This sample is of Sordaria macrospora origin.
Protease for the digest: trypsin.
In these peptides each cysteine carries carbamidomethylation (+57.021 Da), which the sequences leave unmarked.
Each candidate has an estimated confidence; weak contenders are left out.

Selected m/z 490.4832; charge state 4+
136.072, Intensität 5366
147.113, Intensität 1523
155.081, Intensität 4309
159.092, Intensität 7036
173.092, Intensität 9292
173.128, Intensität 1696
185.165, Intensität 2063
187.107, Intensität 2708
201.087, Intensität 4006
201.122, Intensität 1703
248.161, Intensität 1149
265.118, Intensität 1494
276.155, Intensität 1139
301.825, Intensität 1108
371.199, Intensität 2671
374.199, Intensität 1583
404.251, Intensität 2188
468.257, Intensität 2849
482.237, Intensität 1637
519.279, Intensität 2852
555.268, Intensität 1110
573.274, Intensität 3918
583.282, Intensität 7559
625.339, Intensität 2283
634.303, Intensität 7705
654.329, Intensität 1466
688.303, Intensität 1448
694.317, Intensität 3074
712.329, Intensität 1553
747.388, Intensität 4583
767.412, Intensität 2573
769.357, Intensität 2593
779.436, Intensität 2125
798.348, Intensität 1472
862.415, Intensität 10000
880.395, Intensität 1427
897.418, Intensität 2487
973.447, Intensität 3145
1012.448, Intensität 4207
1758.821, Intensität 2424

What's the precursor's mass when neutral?
It comes to 1957.904 Da, via (m/z − 1.00728) × 4.

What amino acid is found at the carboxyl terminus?
Lysine (K).

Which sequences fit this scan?
AEDVRPDWQDLDDKEK
ID confidence: 99%

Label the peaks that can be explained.
147.113 [y1]; 276.155 [y2]; 404.251 [y3]; 519.279 [y4]; 634.303 [y5]; 747.388 [y6]; 374.199 [y6(2+)]; 862.415 [y7]; 1758.821 [y14]; 201.087 [b2]; 973.447 [y8-NH3]; 173.092 [a2]; 468.257 [DVRP internal]; 555.268 [RPDW internal]; 159.092 [immonium W]

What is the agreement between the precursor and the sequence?
Theory gives m/z 490.4827; the error is then +1.0 ppm.

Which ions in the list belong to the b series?
b2.

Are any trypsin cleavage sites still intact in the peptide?
Yes, 1; the enzyme did not cut after K14.